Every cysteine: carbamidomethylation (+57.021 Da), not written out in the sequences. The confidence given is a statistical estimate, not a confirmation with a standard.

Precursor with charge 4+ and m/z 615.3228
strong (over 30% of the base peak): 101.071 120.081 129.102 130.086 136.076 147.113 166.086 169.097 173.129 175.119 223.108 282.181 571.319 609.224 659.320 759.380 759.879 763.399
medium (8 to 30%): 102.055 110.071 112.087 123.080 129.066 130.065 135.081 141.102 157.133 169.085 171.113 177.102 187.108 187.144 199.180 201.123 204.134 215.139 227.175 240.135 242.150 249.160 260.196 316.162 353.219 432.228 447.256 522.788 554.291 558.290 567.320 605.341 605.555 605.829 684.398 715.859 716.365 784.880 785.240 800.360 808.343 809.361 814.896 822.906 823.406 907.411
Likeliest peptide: KQISNLQQSISDAEQRGENALK picked at isotope +1
Confidence: high
Could also be: nothing close
Modifications: none
Calculated monoisotopic mass: 2456.2619 Da
Explained intensity: 44%
Source protein: Keratin, type II cytoskeletal 1 (KRT1, P04264)
Position in protein: 417-438
Protein's organism: Homo sapiens
Peak assignments: 147.113 -> y1, 260.196 -> y2, 558.290 -> y10++, 659.320 -> y12++, 715.859 -> y13++, 759.380 -> y14++, 823.406 -> y15++, 571.319 -> b5, 684.398 -> b6, 129.102 -> y1-H2O, 130.086 -> y1-NH3, 814.896 -> y15-NH3++, 240.135 -> b2-NH3, 120.081 -> b2-H2O++, 353.219 -> b3-NH3, 554.291 -> b5-NH3, 605.341 -> b11-H2O++, 605.829 -> b11-NH3++, 101.071 -> Q immonium, 102.055 -> E immonium, 112.087 -> R-NH3 immonium, 716.365 -> y13++ isotope, 759.879 -> y14++ isotope

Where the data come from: The biological material was derived from Homo sapiens. Sample details: strain: primary erythroid progenitor (CFU-E) cells; material: whole cell lysate; clinical group: healthy donor; treatment: unstimulated, growth factor deprived; method: label-free LC-MS/MS, Q Exactive. Digestion enzyme: trypsin. Dissociation method: HCD.